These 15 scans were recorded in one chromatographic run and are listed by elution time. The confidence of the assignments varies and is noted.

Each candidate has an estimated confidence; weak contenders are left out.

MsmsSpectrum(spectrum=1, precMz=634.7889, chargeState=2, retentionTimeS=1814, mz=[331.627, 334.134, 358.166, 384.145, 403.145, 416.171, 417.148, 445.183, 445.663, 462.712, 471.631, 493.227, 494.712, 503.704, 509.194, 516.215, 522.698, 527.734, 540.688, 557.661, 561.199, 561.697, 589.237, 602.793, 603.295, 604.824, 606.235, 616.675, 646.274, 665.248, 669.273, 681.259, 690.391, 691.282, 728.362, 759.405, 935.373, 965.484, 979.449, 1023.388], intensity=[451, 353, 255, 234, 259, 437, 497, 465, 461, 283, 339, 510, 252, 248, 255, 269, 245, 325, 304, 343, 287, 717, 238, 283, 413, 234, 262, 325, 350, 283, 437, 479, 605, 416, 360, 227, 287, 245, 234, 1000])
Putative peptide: HMM(+15.99)YTASNAVK
Match confidence: uncertain, 50%
Runners-up: HM(+15.99)MYTASNAVK - outside chance, 10%
The fragments leave the site open.
Fragment assignments for the leading candidate: b9 (1023.388), y7 (690.391), b5-H2O++ (331.627), precursor-CH4SO++ M+1 (603.295), b4-H2O (561.199), precursor-CH4SO++ (602.793)

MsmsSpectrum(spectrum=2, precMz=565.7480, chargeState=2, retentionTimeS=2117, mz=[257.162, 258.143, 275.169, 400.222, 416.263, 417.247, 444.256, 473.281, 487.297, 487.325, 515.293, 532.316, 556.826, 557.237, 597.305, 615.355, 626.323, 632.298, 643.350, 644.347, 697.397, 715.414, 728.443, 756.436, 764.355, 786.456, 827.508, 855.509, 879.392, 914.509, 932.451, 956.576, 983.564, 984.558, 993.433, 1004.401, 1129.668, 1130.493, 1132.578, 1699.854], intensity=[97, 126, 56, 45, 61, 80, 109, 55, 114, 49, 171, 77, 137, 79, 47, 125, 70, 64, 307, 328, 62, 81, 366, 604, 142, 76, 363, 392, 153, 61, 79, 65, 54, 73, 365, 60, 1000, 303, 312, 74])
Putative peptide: HNDMTDLER
Match confidence: probable, 90%
Modifications: none; Taxon: Schizosaccharomyces pombe; Residues whose order the peaks leave open: M4-D6, L7-R9
Fragment assignments: y8 (993.433), precursor (1130.493), y7 (879.392), y6 (764.355), y3 (417.247), precursor-NH3++ (557.237), y3-NH3 (400.222)
Probably co-isolated: RSTVAQLVQK (2+), giving y2 (275.169), b4 (444.256), y4 (487.325), b5 (515.293), b6 (643.350), b7 (756.436), b8 (855.509), b9 (983.564)

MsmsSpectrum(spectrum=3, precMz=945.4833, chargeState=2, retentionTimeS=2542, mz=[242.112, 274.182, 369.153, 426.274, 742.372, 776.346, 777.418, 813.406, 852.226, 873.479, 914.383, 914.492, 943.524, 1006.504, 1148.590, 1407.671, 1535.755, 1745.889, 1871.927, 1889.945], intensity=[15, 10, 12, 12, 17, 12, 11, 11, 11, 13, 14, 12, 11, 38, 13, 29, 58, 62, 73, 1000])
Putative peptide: GSPIKGDSAAGGTQQNFVR
Match confidence: probable, 90%
Modifications: none; Taxon: Schizosaccharomyces pombe; Residues whose order the peaks leave open: G1-S2, G6-S8, G11-R19
Fragment assignments: precursor (1889.945), y17 (1745.889), y15 (1535.755), y9 (1006.504), y14 (1407.671), b8 (742.372), b3 (242.112), y11 (1148.590), b9 (813.406)

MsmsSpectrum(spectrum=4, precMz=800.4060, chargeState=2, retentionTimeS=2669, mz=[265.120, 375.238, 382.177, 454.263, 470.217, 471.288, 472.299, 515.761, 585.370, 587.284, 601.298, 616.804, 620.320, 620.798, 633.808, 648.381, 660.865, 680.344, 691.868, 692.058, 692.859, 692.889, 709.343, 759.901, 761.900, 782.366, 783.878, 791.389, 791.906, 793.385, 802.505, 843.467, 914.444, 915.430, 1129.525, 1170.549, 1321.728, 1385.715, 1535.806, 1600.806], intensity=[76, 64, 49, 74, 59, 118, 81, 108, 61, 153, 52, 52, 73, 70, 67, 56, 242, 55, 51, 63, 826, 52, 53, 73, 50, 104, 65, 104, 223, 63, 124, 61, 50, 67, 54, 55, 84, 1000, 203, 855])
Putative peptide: NTPPKEDSM(+15.99)LPNLK
Match confidence: uncertain, 60%
Fragment assignments: y12++ (692.859), y12-CH4SO++ (660.865), precursor-NH3++ (791.906), y10-NH3++ (587.284), y4 (471.288), b7 (782.366), precursor-H2O++ (791.389), y4-NH3 (454.263), b10 (1129.525)

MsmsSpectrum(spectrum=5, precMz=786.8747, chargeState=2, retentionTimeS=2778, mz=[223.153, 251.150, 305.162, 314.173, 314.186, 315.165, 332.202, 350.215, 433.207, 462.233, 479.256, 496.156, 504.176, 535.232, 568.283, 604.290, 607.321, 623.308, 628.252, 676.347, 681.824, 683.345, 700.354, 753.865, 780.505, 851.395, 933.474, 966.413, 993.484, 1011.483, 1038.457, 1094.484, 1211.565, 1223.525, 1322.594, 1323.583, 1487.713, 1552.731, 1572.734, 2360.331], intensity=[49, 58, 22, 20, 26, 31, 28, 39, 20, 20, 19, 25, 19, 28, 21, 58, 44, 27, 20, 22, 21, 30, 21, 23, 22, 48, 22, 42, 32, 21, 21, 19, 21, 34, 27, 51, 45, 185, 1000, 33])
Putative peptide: HIVEGADMTSVEER
Match confidence: probable, 90%
Modifications: none; Taxon: Schizosaccharomyces pombe; Residues whose order the peaks leave open: H1-I2, G5-A6, M8-V11, E12-R14
Fragment assignments: precursor (1572.734), b2 (251.150), a2 (223.153), y7 (851.395), b6 (607.321), y8 (966.413), b3 (350.215), y11 (1223.525), y12 (1322.594), y3 (433.207), b4 (479.256), y10 (1094.484)

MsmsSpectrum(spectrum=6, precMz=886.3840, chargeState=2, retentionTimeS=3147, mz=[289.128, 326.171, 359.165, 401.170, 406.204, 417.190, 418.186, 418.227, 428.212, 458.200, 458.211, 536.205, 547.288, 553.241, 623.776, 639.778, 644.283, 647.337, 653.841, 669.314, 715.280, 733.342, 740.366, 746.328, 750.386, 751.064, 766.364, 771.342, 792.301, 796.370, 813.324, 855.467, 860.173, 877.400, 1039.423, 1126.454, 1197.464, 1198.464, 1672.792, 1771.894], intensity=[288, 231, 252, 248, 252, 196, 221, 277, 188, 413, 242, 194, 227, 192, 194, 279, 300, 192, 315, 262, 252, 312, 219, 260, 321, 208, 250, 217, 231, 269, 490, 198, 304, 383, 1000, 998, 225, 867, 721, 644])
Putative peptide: TWSTVASPESSC(+57.02)NSMK
Match confidence: probable, 90%
Modifications: carbamidomethylation on C12; Taxon: Schizosaccharomyces pombe; Residues whose order the peaks leave open: T1-V5, P8-E9, S10-K16
Fragment assignments: y9 (1039.423), y10 (1126.454), y7 (813.324), b4-H2O (458.200), b7 (733.342), y12-H2O++ (639.778), internal-SPES (401.170), y11 (1197.464)

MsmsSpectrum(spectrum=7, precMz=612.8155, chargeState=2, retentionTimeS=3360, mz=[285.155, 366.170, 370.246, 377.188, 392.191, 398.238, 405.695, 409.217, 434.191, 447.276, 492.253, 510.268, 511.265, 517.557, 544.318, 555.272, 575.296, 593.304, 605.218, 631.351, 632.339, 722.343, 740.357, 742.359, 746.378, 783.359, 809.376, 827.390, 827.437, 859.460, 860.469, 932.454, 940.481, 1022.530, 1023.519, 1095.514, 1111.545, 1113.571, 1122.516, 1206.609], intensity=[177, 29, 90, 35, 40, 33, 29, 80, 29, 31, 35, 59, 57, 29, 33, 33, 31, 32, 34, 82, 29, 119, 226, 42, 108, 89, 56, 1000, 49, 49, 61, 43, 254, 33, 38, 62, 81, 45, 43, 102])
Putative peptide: LGNLSETTSFR
Match confidence: secure, 99%
Modifications: none; Taxon: Schizosaccharomyces pombe; Residues whose order the peaks leave open: G2-N3, E6-T7, S9-R11
Fragment assignments: y7 (827.390), y8 (940.481), y6 (740.357), b3 (285.155), y6-H2O (722.343), a4 (370.246), y10 (1111.545), y3 (409.217), y4 (510.268), y7-H2O (809.376), y3-NH3 (392.191), y4-H2O (492.253), b4 (398.238), y5-H2O (593.304)
Probably co-isolated: TTYLDSLQQR (2+), giving y4 (544.318), y5 (631.351), y6 (746.378), y7 (859.460), y8 (1022.530)

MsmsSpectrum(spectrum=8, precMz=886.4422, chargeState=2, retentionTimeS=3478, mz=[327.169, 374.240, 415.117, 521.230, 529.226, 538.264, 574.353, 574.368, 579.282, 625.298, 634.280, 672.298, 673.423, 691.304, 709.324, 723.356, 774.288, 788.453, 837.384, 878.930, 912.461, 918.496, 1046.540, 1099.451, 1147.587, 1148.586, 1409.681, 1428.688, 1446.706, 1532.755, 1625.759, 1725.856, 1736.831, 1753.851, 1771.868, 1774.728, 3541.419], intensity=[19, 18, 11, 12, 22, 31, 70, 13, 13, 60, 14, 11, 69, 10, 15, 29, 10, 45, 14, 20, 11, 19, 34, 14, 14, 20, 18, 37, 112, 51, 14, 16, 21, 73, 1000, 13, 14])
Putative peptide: (-17.03)-QKSPNSTEEDVSLNLK
Match confidence: secure, 99%
Modifications: cyclisation to pyroglutamate on the N-terminus; Taxon: Schizosaccharomyces pombe; Residues whose order the peaks leave open: Q1-K2, P4-N5, S12-L13, N14-L15
Fragment assignments: precursor (1771.868), y5 (574.353), y6 (673.423), b6 (625.298), y14 (1532.755), y7 (788.453), y13-NH3 (1428.688), y9 (1046.540), b5 (538.264), y13++ (723.356), internal-PNSTE (529.226), b3 (327.169), y3 (374.240), b7-NH3 (709.324), b8-H2O (837.384), b10 (1099.451), b12-H2O++ (634.280), y10 (1147.587), b15 (1625.759), b5-NH3 (521.230), b13-NH3++ (691.304)

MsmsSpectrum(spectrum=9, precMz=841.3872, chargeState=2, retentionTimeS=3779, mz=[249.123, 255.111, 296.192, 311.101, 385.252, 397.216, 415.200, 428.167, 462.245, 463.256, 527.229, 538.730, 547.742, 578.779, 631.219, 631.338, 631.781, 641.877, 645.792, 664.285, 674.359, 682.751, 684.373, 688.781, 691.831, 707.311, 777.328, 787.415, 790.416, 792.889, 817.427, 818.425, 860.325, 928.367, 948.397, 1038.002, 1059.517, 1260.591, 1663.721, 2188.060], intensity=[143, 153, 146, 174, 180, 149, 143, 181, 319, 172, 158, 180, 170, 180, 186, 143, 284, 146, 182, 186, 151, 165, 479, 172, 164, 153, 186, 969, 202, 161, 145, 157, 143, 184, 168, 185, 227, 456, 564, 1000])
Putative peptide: VFEC(+57.02)SGNTPVEWTR
Match confidence: uncertain, 60%
Fragment assignments: y6 (787.415), y3 (462.245), y9 (1059.517)

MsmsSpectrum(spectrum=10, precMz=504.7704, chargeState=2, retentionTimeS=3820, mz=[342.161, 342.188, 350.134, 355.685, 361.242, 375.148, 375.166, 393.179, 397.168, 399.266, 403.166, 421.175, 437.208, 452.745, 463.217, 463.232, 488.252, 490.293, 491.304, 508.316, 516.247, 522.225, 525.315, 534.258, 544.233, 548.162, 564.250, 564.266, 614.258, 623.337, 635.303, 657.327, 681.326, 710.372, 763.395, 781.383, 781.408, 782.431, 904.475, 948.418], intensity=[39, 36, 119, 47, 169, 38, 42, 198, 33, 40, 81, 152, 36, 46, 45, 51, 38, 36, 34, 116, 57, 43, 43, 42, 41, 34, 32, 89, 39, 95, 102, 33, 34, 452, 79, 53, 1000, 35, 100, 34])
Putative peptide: NIASDFLTK
Match confidence: secure, 99%
Modifications: none; Taxon: Schizosaccharomyces pombe; Residues whose order the peaks leave open: N1-I2, L7-K9
Fragment assignments: y7 (781.408), y6 (710.372), y3 (361.242), internal-SDF (350.134), y4 (508.316), y5 (623.337), y7-H2O (763.395), y6++ (355.685), internal-SDFL (463.217), y4-H2O (490.293)

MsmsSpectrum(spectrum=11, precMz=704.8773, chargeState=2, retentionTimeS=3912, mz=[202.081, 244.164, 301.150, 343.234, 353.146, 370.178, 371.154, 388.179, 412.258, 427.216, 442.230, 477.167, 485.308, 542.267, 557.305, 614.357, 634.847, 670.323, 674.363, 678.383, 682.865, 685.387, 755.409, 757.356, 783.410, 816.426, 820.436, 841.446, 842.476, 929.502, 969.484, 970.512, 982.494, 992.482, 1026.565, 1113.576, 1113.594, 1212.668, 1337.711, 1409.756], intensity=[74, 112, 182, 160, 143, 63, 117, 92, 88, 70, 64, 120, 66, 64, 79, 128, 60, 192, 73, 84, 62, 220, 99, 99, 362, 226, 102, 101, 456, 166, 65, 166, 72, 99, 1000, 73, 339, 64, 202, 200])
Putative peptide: APSAIQYSTFPVK
Match confidence: probable, 90%
Modifications: none; Taxon: Schizosaccharomyces pombe; Residues whose order the peaks leave open: P2-Q6, S8-F10, P11-K13
Fragment assignments: y12 (1337.711), y3 (343.234), y7 (841.446), y6 (678.383)

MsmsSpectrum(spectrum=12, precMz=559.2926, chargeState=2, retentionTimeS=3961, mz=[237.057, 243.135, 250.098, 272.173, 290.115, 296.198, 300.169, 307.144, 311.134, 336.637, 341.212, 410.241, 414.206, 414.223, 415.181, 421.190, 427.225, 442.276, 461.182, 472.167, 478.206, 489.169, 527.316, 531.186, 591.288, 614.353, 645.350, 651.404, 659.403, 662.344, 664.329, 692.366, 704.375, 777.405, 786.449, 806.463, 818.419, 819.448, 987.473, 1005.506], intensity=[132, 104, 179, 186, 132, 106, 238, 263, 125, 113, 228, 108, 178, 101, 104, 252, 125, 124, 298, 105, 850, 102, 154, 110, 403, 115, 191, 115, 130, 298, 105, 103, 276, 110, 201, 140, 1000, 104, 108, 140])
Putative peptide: IWNIIGNC(+57.02)K
Match confidence: secure, 99%
Modifications: carbamidomethylation on C8; Taxon: Schizosaccharomyces pombe; Residues whose order the peaks leave open: I1-W2, C8-K9
Fragment assignments: y7 (818.419), y4 (478.206), y5 (591.288), y4-NH3 (461.182), y6 (704.375), y2 (307.144), y3 (421.190), b2 (300.169), a2 (272.173), b3 (414.206), y2-NH3 (290.115), y8-NH3 (987.473)

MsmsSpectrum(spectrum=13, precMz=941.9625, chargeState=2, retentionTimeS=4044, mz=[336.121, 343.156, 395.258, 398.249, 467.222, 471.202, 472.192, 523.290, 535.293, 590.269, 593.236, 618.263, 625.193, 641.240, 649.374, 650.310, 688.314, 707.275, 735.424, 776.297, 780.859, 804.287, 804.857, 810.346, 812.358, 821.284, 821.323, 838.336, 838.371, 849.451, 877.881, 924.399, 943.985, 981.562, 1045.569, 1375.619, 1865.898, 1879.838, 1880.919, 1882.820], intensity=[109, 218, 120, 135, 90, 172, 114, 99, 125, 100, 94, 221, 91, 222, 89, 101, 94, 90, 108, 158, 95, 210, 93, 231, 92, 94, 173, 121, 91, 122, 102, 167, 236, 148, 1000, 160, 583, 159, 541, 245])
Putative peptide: NNQNFGYPVNSIAVM(+15.99)AK
Match confidence: probable, 90%
Modifications: oxidation on M15; Taxon: Schizosaccharomyces pombe; Residues whose order the peaks leave open: N1-N4, G6-Y7, P8-V9, N10-I12, A13-K17
Fragment assignments: y10 (1045.569), b5 (618.263), b7-NH3 (821.323), b4 (471.202), y5 (535.293), y8 (849.451), a5 (590.269), y10++ (523.290)

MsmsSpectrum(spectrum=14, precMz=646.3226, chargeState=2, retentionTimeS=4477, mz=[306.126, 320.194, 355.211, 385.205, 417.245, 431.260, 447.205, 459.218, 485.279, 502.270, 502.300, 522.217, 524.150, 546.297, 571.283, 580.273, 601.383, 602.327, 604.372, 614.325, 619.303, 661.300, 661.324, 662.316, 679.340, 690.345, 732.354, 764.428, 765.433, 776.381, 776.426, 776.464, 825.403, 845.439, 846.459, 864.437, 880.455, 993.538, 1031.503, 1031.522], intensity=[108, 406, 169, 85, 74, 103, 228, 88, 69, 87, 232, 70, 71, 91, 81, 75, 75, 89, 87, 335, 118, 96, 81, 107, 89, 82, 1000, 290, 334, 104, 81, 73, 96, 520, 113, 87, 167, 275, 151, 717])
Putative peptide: LM(+15.99)WLADEIER
Match confidence: secure, 99%
Modifications: oxidation on M2; Taxon: Schizosaccharomyces pombe; Residues whose order the peaks leave open: L1-M2, I8-R10
Fragment assignments: y6 (732.354), y8 (1031.522), y7 (845.439), precursor-CH4SO++ (614.325), b3 (447.205), y4 (546.297), y5 (661.324), y3 (417.245)

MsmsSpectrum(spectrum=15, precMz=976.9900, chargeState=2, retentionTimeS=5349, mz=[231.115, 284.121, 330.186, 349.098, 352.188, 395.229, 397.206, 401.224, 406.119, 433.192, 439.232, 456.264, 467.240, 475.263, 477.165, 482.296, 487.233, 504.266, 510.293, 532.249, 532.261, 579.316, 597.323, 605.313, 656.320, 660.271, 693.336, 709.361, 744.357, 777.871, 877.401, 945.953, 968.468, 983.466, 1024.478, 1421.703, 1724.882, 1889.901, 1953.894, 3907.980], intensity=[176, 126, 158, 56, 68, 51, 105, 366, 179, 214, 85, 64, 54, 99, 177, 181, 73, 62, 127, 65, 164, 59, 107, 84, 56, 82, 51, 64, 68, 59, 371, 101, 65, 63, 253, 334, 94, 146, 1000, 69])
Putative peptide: MVVAMPATAVSWAAYEAGK
Match confidence: probable, 90%
Modifications: none; Taxon: Schizosaccharomyces pombe; Residues whose order the peaks leave open: M1-V2, P6-W12, A13-K19
Fragment assignments: b4 (401.224), y14 (1421.703), b2 (231.115), b5 (532.261), b3 (330.186), precursor-NH3++ (968.468), y7 (709.361), a5 (504.266)
Probably co-isolated: GPELLSM(+15.99)WFGESESNVR (2+), giving b4 (397.206), y4 (475.263), b5 (510.293), b6 (597.323), b7 (744.357), y8 (877.401)

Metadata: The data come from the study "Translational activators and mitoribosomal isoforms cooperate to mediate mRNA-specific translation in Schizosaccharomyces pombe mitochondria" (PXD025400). The analysed material came from Schizosaccharomyces pombe 927. The enzyme used for digestion was trypsin. Measurements were performed with timsTOF Pro as the instrument.